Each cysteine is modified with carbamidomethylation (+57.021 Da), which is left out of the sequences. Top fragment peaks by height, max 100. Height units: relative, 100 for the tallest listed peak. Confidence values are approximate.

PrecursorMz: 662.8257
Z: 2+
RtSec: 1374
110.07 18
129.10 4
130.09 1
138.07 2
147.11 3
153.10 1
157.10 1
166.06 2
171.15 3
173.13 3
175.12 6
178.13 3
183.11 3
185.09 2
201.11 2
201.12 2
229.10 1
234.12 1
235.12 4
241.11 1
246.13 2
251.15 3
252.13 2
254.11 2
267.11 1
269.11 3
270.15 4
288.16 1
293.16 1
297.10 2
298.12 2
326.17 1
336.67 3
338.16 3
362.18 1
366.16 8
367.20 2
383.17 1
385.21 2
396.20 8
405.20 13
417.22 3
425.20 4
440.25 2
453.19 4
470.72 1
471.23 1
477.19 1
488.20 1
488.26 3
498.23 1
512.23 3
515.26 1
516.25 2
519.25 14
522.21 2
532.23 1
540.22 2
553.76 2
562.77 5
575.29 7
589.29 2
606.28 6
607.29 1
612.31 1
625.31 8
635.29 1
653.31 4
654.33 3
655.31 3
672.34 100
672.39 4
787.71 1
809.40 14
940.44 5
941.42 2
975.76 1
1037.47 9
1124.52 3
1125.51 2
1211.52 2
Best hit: ISSPMHPSAGGQR, probability 0.99
Modifications: none
Formula: C54H89N19O18S
Theoretical neutral mass: 1323.6354 Da
Intensity explained: 76%
Backbone bonds with an ion: 10 of 12
Measured neutral mass: 1323.637 Da
Fragment matches:
m/z 672.34: y_7
m/z 110.07: immonium H
m/z 519.25: y_10^2+
m/z 809.40: y_8
m/z 405.20: y_8^2+
m/z 396.20: y_8-H2O^2+
m/z 366.16: internal-PMH
m/z 625.31: a_6
m/z 575.29: y_6
m/z 606.28: y_12^2+
m/z 175.12: y_1
m/z 940.44: y_9
m/z 562.77: y_11^2+
m/z 653.31: b_6
m/z 270.15: b_3-H2O
m/z 235.12: internal-HP
m/z 453.19: internal-SPMH
m/z 1124.52: y_11
m/z 173.13: a_2
m/z 336.67: y_7^2+
m/z 655.31: y_7-NH3
m/z 183.11: b_2-H2O
m/z 417.22: y_4
m/z 269.11: internal-MH
m/z 654.33: y_7-H2O
m/z 488.26: y_5
m/z 553.76: y_11-H2O^2+
m/z 367.20: b_4-H2O
m/z 201.12: b_2
m/z 201.11: internal-PM-CO
m/z 185.09: internal-SP
m/z 385.21: b_4
m/z 516.25: b_5
m/z 471.23: y_5-NH3
m/z 229.10: internal-PM
m/z 470.72: y_9^2+
m/z 157.10: internal-SP-CO
m/z 498.23: internal-PSAGGQ
m/z 241.11: internal-MH-CO
m/z 288.16: b_3

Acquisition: The sample under study is from Homo sapiens. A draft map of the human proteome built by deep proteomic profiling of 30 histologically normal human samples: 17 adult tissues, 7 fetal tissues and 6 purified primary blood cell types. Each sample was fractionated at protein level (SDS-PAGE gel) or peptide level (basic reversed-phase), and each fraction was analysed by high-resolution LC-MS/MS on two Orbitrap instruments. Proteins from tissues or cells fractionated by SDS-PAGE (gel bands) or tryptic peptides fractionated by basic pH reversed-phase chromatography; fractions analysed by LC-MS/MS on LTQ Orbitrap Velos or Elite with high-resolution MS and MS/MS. Conditions of this sample: clinical group: histologically normal; time: adult; material: CD8+ T cells; extract: basic reversed-phase peptide fractionation; method: basic reversed-phase fractionation, LTQ Orbitrap Elite; fraction: 04. Enzyme: trypsin. MS/MS fragmentation: HCD.